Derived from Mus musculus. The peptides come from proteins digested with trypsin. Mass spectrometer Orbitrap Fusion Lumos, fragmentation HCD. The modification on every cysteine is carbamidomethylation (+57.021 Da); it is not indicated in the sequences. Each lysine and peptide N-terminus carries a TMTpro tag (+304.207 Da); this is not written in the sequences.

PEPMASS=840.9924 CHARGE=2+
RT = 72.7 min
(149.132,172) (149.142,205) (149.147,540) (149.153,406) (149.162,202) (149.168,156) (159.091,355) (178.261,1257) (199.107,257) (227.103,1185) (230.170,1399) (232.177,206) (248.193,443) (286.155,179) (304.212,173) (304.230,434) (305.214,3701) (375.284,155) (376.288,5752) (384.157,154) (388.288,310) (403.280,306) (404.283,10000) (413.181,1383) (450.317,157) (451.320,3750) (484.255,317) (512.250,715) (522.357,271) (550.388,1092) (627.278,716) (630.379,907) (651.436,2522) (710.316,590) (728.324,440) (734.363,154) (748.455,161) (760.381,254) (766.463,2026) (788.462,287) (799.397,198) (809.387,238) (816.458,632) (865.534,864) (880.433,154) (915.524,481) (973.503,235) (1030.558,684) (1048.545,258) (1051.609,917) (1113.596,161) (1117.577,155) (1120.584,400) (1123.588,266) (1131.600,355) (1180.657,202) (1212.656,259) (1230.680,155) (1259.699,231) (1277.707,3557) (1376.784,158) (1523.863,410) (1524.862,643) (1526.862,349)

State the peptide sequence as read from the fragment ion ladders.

Precursor: m/z 840.9924; charge: 2+; neutral mass: 1679.970 Da.

From the C-terminus, the y series, with water plus one proton (19.018) as its origin:
y1 451.320: +432.302 = K(+304.21)
y2 550.388: +99.068 = V
y3 651.436: +101.048 = T
y4 766.463: +115.027 = D
y5 865.534: +99.071 = V
y6 1051.609: +186.075 = W
y7 1180.657: +129.048 = E
y8 1277.707: +97.050 = P
MH+ - last y ion: 403.27 = V with the terminal +304.21

The b ladder begins at 1.007 (a proton) and is read from the N-terminus:
b1 404.283: +403.276 = V with the terminal +304.21
b3 630.379: +226.096 = possibly E + P
b4 816.458: +186.079 = W
b5 915.524: +99.066 = V
b6 1030.558: +115.034 = D
b7 1131.600: +101.042 = T
b8 1230.680: +99.080 = V
Gap from the last b ion to MH+ - H2O: 432.29 = K(+304.21)

For the matched peptide, VPEWVDTVK, the calculated mass is 1679.974 Da.

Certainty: 99%
Assigned peaks: y1 451.32, y2 550.39, y3 651.44, y4 766.46, y5 865.53, y6 1051.61, y7 1180.66, y8 1277.71, b1 404.28, b3 630.38, b4 816.46, b5 915.52, b6 1030.56, b7 1131.60, b8 1230.68, y4-H2O 748.46, y8-H2O 1259.70, b7-H2O 1113.60, b8-H2O 1212.66, a1 376.29, a4 788.46, PE-CO internal 199.11, PE internal 227.10, WV internal 286.16, PEW internal 413.18, PEWV internal 512.25, PEWVD internal 627.28, PEWVDT internal 728.32, imm. W 159.09, intact tag 305.21